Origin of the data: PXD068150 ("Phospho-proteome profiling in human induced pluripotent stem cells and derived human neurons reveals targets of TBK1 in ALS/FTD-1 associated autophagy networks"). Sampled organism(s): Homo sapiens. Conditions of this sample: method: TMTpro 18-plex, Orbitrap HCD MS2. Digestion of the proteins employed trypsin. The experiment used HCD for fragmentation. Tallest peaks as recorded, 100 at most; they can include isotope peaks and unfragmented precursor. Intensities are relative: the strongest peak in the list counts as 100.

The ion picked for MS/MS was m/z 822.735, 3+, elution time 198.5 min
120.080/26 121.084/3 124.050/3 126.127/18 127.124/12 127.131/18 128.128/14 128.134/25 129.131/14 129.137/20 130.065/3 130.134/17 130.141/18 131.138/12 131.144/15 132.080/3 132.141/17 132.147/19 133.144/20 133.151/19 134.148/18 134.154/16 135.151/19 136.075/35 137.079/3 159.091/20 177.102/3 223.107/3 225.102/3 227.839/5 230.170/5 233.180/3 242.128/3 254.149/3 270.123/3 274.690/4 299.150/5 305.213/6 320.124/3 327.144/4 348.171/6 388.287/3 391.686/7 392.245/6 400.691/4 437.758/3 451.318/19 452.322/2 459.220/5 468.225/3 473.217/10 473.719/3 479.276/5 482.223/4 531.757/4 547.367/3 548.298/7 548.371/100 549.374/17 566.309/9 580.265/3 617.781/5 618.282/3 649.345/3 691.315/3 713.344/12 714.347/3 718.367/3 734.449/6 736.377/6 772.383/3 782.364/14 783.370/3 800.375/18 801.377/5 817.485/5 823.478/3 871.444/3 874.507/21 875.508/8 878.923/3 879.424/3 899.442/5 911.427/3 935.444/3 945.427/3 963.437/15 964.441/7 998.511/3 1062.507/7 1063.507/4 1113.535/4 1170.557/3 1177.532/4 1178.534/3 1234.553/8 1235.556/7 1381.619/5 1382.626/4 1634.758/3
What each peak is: 451.318 = y(1)+ +K(tmtpro) | 548.371 = y(2)+ +P | 274.690 = y(2)++ | 734.449 = y(3)+ +W | 392.245 = b(1)+ +(tmtpro)-S | 479.276 = b(2)+ +S | 566.309 = b(3)+ +S | 713.344 = b(4)+ +M(ox) | 800.375 = b(5)+ +S | 963.437 = b(6)+ +Y | 1062.507 = b(7)+ +V | 1177.532 = b(8)+ +D | 1234.553 = b(9)+ +G | 1381.619 = b(10)+ +F | 817.485 = y(4)-H3PO4+ | 874.507 = y(5)-H3PO4+ | 437.758 = y(5)-H3PO4++ | 548.298 = b(3)-H2O+ | 649.345 = b(4)-CH4SO+ | 736.377 = b(5)-CH4SO+ | 782.364 = b(5)-H2O+ | 899.442 = b(6)-CH4SO+ | 945.427 = b(6)-H2O+ | 998.511 = b(7)-CH4SO+ | 1113.535 = b(8)-CH4SO+ | 1170.557 = b(9)-CH4SO+ | 1634.758 = b(13)-H3PO4+ | 772.383 = a(5)+ | 935.444 = a(6)+ | 320.124 = int DGF | 120.080 = immonium F | 136.075 = immonium Y | 159.091 = immonium W | 305.213 = whole tag | 126.127 = tag reporter | 127.124 = tag reporter | 127.131 = tag reporter | 128.128 = tag reporter | 128.134 = tag reporter | 129.131 = tag reporter | 129.137 = tag reporter | 130.134 = tag reporter | 130.141 = tag reporter | 131.138 = tag reporter | 131.144 = tag reporter | 132.141 = tag reporter | 132.147 = tag reporter | 133.144 = tag reporter | 133.151 = tag reporter | 134.148 = tag reporter | 134.154 = tag reporter | 135.151 = tag reporter | 121.084 = immonium F iso1 | 137.079 = immonium Y iso1 | 452.322 = y(1)+ iso1 | 549.374 = y(2)+ iso1 | 714.347 = b(4)+ iso1 | 783.370 = b(5)-H2O+ iso1 | 801.377 = b(5)+ iso1 | 875.508 = y(5)-H3PO4+ iso1 | 964.441 = b(6)+ iso1 | 1063.507 = b(7)+ iso1 | 1178.534 = b(8)+ iso1 | 1235.556 = b(9)+ iso1 | 1382.626 = b(10)+ iso1
Likeliest peptide: (tmtpro)-SSSM(ox)SYVDGFIGT(ph)WPK(tmtpro) (0.99)
Modified residues: a TMTpro tag on the N-terminus, oxidation on M4, phosphorylation on T13 and a TMTpro tag on K16
Elemental formula: C96[13C]14H167N20[15N]4O35PS
Bonds covered: 13 of 15
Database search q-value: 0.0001
Protein: Calmodulin-regulated spectrin-associated protein 2 (CAMSAP2, Q08AD1)
Residues: 414-429
Measured neutral mass: 2465.183 Da
Stretches of unproven order: I11-T13